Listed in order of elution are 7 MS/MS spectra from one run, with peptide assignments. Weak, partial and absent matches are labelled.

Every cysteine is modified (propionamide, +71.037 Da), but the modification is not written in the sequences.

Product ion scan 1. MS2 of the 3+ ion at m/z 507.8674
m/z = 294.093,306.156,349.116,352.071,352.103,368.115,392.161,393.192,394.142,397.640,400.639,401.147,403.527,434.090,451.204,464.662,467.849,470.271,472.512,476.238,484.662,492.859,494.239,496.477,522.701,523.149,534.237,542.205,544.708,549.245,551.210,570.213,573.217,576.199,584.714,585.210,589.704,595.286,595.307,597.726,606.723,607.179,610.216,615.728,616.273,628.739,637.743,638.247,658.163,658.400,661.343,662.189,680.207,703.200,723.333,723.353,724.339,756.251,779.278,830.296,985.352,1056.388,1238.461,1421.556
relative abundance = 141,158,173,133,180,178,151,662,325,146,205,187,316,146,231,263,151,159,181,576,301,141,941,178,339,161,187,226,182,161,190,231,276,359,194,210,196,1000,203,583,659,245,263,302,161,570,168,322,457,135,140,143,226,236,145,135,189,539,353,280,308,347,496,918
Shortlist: none found

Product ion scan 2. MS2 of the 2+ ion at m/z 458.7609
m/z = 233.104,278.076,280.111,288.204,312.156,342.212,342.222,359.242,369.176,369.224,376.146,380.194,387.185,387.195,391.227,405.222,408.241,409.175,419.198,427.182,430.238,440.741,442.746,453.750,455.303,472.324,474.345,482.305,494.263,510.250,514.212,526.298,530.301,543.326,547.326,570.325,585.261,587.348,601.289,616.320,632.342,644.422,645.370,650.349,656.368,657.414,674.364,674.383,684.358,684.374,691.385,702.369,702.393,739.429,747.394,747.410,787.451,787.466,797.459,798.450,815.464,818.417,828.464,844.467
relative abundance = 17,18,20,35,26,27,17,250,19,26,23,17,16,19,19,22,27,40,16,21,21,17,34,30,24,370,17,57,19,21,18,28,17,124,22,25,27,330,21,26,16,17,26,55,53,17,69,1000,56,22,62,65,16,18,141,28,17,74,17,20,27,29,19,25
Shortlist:
  ELSDIALR (confidence 99%)
Elemental formula: C39H69N11O14
Precursor mass error: +5.1 ppm
Taxon: Homo sapiens
What each peak is: 288.204: y(2), 359.242: y(3), 472.324: y(4), 587.348: y(5), 674.383: y(6), 787.466: y(7), 342.212: y(3)-NH3, 455.303: y(4)-NH3, 570.325: y(5)-NH3, 656.368: y(6)-H2O, 312.156: b(3)-H2O, 427.182: b(4)-H2O, 387.185: internal SDIA

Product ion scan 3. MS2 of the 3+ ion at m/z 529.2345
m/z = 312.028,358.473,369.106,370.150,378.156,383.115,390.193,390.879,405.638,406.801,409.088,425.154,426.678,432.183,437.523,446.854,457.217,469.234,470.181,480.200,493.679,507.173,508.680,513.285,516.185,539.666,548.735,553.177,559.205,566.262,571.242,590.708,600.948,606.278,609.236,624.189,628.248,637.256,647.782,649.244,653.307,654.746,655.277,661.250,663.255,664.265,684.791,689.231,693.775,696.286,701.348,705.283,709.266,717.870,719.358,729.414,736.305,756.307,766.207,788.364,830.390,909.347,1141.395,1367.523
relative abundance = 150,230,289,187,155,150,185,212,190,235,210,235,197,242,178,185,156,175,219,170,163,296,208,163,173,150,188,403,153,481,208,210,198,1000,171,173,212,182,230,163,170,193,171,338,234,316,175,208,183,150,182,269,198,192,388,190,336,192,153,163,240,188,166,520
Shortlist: unassigned

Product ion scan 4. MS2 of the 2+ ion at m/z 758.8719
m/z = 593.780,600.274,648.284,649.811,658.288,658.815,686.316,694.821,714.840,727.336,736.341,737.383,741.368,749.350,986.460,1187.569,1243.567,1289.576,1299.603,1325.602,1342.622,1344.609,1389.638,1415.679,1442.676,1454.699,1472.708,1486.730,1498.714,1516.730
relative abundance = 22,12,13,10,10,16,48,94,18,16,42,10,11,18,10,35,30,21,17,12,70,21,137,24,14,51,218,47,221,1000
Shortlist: not identified

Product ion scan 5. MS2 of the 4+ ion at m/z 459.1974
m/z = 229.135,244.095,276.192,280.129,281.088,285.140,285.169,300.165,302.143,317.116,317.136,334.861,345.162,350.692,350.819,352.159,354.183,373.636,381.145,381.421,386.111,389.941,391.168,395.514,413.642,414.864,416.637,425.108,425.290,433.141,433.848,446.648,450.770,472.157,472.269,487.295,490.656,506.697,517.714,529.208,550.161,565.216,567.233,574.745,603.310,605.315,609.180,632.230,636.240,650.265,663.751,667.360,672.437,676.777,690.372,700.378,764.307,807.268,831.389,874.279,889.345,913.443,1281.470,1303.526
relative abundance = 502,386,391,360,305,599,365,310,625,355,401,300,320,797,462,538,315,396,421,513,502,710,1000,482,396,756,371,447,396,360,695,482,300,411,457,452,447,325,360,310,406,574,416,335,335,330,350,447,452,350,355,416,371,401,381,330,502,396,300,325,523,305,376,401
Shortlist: unidentified

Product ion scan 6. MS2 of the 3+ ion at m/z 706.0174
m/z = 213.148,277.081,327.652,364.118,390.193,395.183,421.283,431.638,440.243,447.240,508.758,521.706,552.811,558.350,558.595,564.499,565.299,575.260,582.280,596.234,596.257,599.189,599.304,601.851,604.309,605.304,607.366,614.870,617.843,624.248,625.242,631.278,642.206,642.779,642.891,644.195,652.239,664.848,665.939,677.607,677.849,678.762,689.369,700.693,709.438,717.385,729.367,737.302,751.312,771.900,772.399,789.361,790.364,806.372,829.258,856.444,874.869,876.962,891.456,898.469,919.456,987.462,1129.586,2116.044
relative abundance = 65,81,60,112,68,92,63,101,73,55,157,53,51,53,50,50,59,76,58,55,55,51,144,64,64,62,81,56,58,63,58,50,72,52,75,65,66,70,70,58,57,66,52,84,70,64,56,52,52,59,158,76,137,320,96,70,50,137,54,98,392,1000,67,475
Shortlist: unassigned

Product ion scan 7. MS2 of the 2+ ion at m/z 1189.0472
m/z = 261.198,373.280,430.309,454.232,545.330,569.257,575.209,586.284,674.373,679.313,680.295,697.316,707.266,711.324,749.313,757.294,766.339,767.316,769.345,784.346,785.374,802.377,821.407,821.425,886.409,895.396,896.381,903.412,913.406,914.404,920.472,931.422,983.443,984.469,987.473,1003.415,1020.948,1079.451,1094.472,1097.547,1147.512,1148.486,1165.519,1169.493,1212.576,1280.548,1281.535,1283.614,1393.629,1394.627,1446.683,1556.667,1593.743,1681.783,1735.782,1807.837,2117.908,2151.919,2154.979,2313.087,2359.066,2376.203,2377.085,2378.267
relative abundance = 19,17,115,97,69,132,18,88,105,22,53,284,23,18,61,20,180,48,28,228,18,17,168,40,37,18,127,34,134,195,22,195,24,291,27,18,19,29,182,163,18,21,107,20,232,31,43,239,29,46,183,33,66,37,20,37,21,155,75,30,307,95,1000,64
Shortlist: unidentified

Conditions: Species sampled: Homo sapiens. The digesting enzyme was trypsin. Measurements were performed with timsTOF Pro as the instrument.